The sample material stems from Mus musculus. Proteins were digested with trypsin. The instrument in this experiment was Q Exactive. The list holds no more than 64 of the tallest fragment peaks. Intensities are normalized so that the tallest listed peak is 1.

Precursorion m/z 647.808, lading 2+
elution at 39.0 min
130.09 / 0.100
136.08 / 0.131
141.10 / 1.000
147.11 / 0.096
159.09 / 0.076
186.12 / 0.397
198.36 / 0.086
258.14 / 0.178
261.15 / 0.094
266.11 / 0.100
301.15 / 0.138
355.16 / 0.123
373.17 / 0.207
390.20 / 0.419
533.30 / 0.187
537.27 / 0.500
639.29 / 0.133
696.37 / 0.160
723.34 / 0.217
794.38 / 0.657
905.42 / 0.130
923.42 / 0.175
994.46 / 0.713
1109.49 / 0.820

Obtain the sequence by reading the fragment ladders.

At charge 2+, a precursor m/z of 647.808 gives a neutral mass of 1293.601 Da.

y series, C-terminal residue first, counted from water plus a proton (19.018):
y1 147.11: +128.09 = K
y3 390.20: +243.09 = a gap, perhaps D + Q, or E + N, or G + W
y4 537.27: +147.07 = F
y5 723.34: +186.07 = W
y6 794.38: +71.04 = A
y7 923.42: +129.04 = E
y8 994.46: +71.04 = A
y9 1109.49: +115.03 = D
From the final y ion to the full peptide (MH+): 185.12 = K with the terminal +57.02

b series, read from the N-terminus, beginning at a proton (1.007):
b1 186.12: +185.11 = K with the terminal +57.02
b2 301.15: +115.03 = D
b ion 905.42: +604.27 = a gap, not read here
From the final b ion to the full peptide (MH+, water subtracted): 371.18 = a gap, not read here

Partial sequence: (cam)-KDAEAWF{243.09}K.

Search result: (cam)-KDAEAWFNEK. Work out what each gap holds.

243.09 Da is NE, whose residues add up to 243.086.
Total: 1293.599 Da calculated, 1293.601 Da from the precursor.

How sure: 0.85
Fragment ions: y1 at 147.11, y3 at 390.20, y4 at 537.27, y5 at 723.34, y6 at 794.38, y7 at 923.42, y8 at 994.46, y9 at 1109.49, b1 at 186.12, b2 at 301.15, b7 at 905.42, y1-NH3 at 130.09, y2-H2O at 258.14, y3-NH3 at 373.17, b3-NH3 at 355.16, p-NH3++ at 639.29, immonium W at 159.09